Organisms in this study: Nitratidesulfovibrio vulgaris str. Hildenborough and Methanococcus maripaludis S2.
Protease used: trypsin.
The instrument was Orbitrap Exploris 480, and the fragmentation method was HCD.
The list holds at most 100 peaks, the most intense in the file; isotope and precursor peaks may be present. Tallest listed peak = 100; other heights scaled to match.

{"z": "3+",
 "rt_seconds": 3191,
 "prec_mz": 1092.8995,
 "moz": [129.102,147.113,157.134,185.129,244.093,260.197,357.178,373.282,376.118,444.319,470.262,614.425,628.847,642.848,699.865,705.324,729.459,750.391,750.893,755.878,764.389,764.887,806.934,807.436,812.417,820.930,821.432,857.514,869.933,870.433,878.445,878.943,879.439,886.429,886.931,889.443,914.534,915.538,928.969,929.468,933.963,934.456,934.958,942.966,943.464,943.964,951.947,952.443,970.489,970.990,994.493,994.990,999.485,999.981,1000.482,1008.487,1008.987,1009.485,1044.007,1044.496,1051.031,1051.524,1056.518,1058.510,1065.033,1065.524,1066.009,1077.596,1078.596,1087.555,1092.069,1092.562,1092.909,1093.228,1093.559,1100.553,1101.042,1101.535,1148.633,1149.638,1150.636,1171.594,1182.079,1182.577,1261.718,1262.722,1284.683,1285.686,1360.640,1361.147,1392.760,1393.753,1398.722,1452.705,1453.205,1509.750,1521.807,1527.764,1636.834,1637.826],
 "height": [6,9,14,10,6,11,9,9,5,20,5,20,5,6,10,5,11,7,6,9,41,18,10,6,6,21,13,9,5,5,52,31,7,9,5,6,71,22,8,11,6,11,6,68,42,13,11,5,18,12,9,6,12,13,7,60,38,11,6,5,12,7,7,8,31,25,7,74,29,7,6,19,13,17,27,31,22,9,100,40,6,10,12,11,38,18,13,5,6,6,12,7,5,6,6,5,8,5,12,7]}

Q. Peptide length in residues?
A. The peptide is 29 residues long.

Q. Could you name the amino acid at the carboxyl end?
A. Lysine (K).

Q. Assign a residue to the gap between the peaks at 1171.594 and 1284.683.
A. gap=113.089; residue=leucine or isoleucine (L/I); residue mass=113.084

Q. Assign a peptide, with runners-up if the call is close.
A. ALSEEKRDELLNEIDEMIAYGQDGIALIK
How sure: very high

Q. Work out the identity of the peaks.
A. y1-H2O at 129.102 | y1 at 147.113 | a2 at 157.134 | b2 at 185.129 | NE internal at 244.093 | y2 at 260.197 | LNE internal at 357.178 | y3 at 373.282 | DEM internal at 376.118 | y4 at 444.319 | ELLN internal at 470.262 | y6 at 614.425 | b11²⁺ at 642.848 | b12²⁺ at 699.865 | y7 at 729.459 | b13-NH3²⁺ at 755.878 | b13²⁺ at 764.389 | b13²⁺ M+1 at 764.887 | b14-NH3²⁺ at 812.417 | b14²⁺ at 820.930 | b14²⁺ M+1 at 821.432 | y8 at 857.514 | b15-NH3²⁺ at 869.933 | b15-NH3²⁺ M+1 at 870.433 | b15²⁺ at 878.445 | b15²⁺ M+1 at 878.943 | b15²⁺ M+2 at 879.439 | y9 at 914.534 | y9 M+1 at 915.538 | b8 at 929.468 | b16-H2O²⁺ at 933.963 | b16-NH3²⁺ at 934.456 | b16-NH3²⁺ M+1 at 934.958 | b16²⁺ at 942.966 | b16²⁺ M+1 at 943.464 | b16²⁺ M+2 at 943.964 | b17-H2O²⁺ at 999.485 | b17-H2O²⁺ M+1 at 999.981 | b17-H2O²⁺ M+2 at 1000.482 | b17²⁺ at 1008.487 | b17²⁺ M+1 at 1008.987 | b17²⁺ M+2 at 1009.485 | b18-NH3²⁺ at 1056.518 | b9 at 1058.510 | b18²⁺ at 1065.033 | y10 at 1077.596 | y10 M+1 at 1078.596 | b19²⁺ at 1100.553 | y11 at 1148.633 | y11 M+1 at 1149.638 | y11 M+2 at 1150.636 | b10 at 1171.594 | b20²⁺ at 1182.079 | b20²⁺ M+1 at 1182.577 | y12 at 1261.718 | y12 M+1 at 1262.722 | b11 at 1284.683 | b11 M+1 at 1285.686 | b24²⁺ at 1360.640 | b24²⁺ M+1 at 1361.147 | y13 at 1392.760 | y13 M+1 at 1393.753 | b12 at 1398.722 | b26²⁺ at 1452.705 | b26²⁺ M+1 at 1453.205 | y14 at 1521.807 | b13 at 1527.764 | y15 at 1636.834 | y15 M+1 at 1637.826

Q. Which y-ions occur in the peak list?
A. y1, y2, y3, y4, y6, y7, y8, y9, y10, y11, y12, y13, y14 and y15.

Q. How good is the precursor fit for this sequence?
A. The calculated m/z is 1092.8938, so the error is +5.2 ppm.

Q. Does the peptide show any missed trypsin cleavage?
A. The count is 2, after K6 and R7.

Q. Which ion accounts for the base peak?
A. m/z 1148.633: y11, the last 11 residues (AYGQDGIALIK), charge 1+.